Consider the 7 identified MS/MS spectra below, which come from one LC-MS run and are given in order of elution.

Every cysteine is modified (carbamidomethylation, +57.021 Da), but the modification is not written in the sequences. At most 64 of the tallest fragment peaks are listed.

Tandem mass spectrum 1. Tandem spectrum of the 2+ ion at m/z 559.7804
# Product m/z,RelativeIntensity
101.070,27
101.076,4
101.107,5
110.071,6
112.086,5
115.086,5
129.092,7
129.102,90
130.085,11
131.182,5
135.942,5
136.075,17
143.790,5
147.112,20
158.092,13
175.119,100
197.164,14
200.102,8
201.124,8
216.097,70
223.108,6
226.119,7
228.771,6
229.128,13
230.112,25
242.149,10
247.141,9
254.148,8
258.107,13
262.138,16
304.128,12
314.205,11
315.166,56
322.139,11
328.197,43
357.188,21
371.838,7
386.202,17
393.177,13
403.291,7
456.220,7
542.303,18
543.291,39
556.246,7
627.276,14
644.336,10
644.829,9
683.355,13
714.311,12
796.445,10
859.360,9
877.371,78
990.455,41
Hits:
1. KIYSAYMDK [confident]
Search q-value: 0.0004
Order not shown by the fragments: none
Assignments:
- 101.107: a1
- 129.102: y1-H2O
- 130.085: y1-NH3
- 136.075: imm. Y
- 147.112: y1
- 262.138: y2
- 304.128: int. YSA-H2O
- 322.139: int. YSA
- 393.177: y3
- 556.246: y4
- 627.276: y5
- 714.311: y6
- 859.360: y7-H2O
- 877.371: y7
- 990.455: y8

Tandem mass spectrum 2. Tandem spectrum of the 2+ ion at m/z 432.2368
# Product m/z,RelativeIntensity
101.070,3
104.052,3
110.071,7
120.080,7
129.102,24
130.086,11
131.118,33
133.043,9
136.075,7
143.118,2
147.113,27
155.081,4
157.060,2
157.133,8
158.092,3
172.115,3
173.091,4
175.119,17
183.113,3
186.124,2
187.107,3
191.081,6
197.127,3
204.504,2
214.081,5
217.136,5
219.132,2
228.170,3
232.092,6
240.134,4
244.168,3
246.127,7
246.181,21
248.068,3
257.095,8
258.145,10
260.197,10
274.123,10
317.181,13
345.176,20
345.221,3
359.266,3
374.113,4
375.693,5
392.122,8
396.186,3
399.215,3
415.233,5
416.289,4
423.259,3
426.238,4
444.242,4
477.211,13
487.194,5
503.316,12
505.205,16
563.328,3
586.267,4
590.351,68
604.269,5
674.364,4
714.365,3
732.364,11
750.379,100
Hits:
1. ICSSGLVK [confident]
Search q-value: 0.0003
Order not shown by the fragments: none
Assignments:
- 129.102: y1-H2O
- 130.086: y1-NH3
- 133.043: imm. C(cam)
- 147.113: y1
- 214.081: int. SSG-H2O
- 228.170: y2-H2O
- 232.092: int. SSG
- 240.134: int. SGL-H2O
- 246.127: a2
- 246.181: y2
- 248.068: int. CS
- 258.145: int. SGL
- 274.123: b2
- 345.176: int. SSGL
- 359.266: y3
- 375.693: y7++
- 392.122: int. CSSG
- 416.289: y4
- 477.211: a5
- 487.194: b5-H2O
- 503.316: y5
- 505.205: b5
- 590.351: y6
- 732.364: y7-H2O
- 750.379: y7

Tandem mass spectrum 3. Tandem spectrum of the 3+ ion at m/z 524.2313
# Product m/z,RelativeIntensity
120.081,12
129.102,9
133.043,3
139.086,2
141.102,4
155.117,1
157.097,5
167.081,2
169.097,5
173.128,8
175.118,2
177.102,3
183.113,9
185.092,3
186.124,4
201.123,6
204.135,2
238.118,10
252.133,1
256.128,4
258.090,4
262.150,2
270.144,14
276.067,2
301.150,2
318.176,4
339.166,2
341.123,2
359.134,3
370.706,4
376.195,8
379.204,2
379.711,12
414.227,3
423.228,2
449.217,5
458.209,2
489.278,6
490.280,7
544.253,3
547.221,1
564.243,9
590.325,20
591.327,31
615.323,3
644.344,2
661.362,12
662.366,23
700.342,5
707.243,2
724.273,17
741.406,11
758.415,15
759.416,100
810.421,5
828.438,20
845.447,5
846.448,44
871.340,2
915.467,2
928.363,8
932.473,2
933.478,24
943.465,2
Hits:
1. GKPCTVGFCDMNGK [fairly confident]
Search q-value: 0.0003
Order not shown by the fragments: G1-K2, P3-T5, G13-K14
Assignments:
- 120.081: imm. F
- 129.102: y1-H2O
- 133.043: imm. C(cam)
- 169.097: b2-NH3
- 186.124: b2
- 204.135: y2
- 301.150: y3-NH3
- 318.176: y3
- 449.217: y4
- 544.253: b5
- 547.221: y5-NH3
- 564.243: y5
- 700.342: b7
- 707.243: y6-NH3
- 724.273: y6
- 871.340: y7
- 928.363: y8

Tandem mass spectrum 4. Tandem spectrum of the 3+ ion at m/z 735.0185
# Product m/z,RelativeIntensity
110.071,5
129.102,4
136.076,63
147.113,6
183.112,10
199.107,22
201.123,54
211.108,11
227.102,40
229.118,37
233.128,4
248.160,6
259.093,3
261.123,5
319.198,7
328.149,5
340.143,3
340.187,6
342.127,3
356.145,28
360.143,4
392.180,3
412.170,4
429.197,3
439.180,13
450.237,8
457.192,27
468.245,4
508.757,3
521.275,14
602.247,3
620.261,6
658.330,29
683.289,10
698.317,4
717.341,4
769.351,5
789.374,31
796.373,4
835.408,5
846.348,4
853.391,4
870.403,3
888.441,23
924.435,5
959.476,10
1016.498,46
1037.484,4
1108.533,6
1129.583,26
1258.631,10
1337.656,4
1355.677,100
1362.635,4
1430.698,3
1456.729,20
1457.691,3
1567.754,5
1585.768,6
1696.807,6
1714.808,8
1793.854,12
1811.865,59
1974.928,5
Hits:
1. EVYPEETPELGAVMHAMATK [confident]
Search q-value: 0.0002
Order not shown by the fragments: E1-V2
Assignments:
- 110.071: imm. H
- 129.102: y1-H2O
- 136.076: imm. Y
- 147.113: y1
- 199.107: int. TP
- 201.123: a2
- 211.108: b2-H2O
- 227.102: int. PE
- 229.118: b2
- 233.128: int. YP-CO
- 248.160: y2
- 259.093: int. EE
- 261.123: int. YP
- 319.198: y3
- 328.149: int. ETP
- 340.143: int. MHA
- 340.187: int. PEL
- 356.145: int. PEE
- 392.180: b3
- 450.237: y4
- 457.192: int. PEET
- 468.245: int. PELGA
- 508.757: y10++
- 521.275: y5
- 658.330: y6
- 683.289: int. PEETPE
- 789.374: y7
- 888.441: y8
- 959.476: y9
- 1016.498: y10
- 1129.583: y11
- 1258.631: y12
- 1355.677: y13
- 1456.729: y14
- 1567.754: y15-H2O
- 1585.768: y15
- 1696.807: y16-H2O
- 1714.808: y16
- 1793.854: y17-H2O
- 1811.865: y17
- 1974.928: y18

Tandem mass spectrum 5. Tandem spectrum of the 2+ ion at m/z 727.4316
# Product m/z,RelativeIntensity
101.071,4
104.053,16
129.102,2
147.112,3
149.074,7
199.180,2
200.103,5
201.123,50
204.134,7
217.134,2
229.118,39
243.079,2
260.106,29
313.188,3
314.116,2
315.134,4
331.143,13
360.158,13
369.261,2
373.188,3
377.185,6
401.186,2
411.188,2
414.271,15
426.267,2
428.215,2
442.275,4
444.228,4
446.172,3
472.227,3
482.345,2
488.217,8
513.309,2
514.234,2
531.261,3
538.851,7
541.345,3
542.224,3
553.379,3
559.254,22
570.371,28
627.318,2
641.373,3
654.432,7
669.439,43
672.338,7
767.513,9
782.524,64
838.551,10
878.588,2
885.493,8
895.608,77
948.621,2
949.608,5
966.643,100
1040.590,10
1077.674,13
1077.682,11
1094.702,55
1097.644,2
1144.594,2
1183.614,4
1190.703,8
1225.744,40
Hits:
1. DIMQALLVRPLGK [confident]
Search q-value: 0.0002
Order not shown by the fragments: D1-I2, P10-L11
Assignments:
- 101.071: imm. Q
- 104.053: imm. M
- 129.102: y1-H2O
- 147.112: y1
- 200.103: int. QA
- 201.123: a2
- 204.134: y2
- 229.118: b2
- 260.106: int. MQ
- 313.188: int. QAL
- 331.143: int. MQA
- 360.158: b3
- 369.261: int. LVR
- 373.188: int. IMQ
- 414.271: y4
- 426.267: int. QALL
- 444.228: int. IMQA
- 482.345: int. LLVR
- 488.217: b4
- 531.261: a5
- 542.224: b5-NH3
- 559.254: b5
- 570.371: y5
- 669.439: y6
- 672.338: b6
- 782.524: y7
- 878.588: y8-NH3
- 895.608: y8
- 966.643: y9
- 1040.590: b9
- 1077.674: y10-NH3
- 1094.702: y10
- 1225.744: y11

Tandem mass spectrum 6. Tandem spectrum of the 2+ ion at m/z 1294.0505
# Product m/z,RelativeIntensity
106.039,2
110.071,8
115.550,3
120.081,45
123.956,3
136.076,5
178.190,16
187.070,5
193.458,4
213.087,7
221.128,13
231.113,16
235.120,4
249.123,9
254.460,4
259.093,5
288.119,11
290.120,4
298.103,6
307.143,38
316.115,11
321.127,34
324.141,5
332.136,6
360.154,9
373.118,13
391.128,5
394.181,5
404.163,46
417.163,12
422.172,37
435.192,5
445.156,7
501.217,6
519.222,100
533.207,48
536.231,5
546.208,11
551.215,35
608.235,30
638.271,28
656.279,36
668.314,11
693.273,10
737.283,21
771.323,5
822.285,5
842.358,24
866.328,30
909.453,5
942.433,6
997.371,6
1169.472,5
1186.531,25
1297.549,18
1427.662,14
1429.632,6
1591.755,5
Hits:
1. [Acetyl]-MFTEGEEMYLQGSTVWHPDCK [confident]
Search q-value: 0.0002
Order not shown by the fragments: M1-F2, L10-Q11, G12-V15, P18-D19, C20-K21
Assignments:
- 110.071: imm. H
- 120.081: imm. F
- 136.076: imm. Y
- 187.070: int. EG
- 213.087: int. PD
- 221.128: int. FT-CO
- 231.113: int. FT-H2O
- 235.120: int. HP
- 249.123: int. FT
- 259.093: int. EE
- 288.119: int. TEG
- 290.120: y2-NH3
- 298.103: int. EGE-H2O
- 307.143: y2
- 316.115: int. EGE
- 321.127: b2
- 373.118: int. PDC
- 394.181: a3
- 404.163: b3-H2O
- 417.163: int. TEGE
- 422.172: b3
- 445.156: int. EGEE
- 501.217: y4-H2O
- 519.222: y4
- 533.207: b4-H2O
- 551.215: b4
- 608.235: b5
- 638.271: y5-H2O
- 656.279: y5
- 737.283: b6
- 842.358: y6
- 866.328: b7
- 997.371: b8
- 1186.531: y10
- 1297.549: y11-NH3
- 1427.662: y12

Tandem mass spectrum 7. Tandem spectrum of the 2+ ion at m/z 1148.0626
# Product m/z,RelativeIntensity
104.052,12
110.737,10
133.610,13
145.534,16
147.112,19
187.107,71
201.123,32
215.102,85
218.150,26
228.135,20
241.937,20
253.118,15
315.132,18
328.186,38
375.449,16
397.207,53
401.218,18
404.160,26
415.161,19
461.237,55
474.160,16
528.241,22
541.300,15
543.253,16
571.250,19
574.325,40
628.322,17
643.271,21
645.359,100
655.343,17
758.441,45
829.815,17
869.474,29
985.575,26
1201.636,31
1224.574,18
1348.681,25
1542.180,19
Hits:
1. DVISMNASEFSEVQIALNEAK [confident]
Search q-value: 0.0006
Order not shown by the fragments: D1-V2, S4-F10, S11-E12, V13-Q14, N18-E19
Assignments:
- 104.052: imm. M
- 147.112: y1
- 187.107: a2
- 201.123: y2-NH3
- 215.102: b2
- 218.150: y2
- 228.135: int. VQ
- 315.132: int. NEA
- 328.186: b3
- 397.207: b4-H2O
- 404.160: int. SMNA
- 461.237: y4
- 528.241: b5-H2O
- 574.325: y5
- 628.322: y6-NH3
- 643.271: b6-NH3
- 645.359: y6
- 758.441: y7
- 869.474: y8-NH3
- 985.575: y9
- 1201.636: y11

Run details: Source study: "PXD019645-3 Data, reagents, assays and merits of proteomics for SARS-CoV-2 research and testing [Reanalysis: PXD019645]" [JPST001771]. Conditions of this sample: material: cells. Protease: trypsin. Tandem mass spectra were obtained on Orbitrap Fusion Lumos.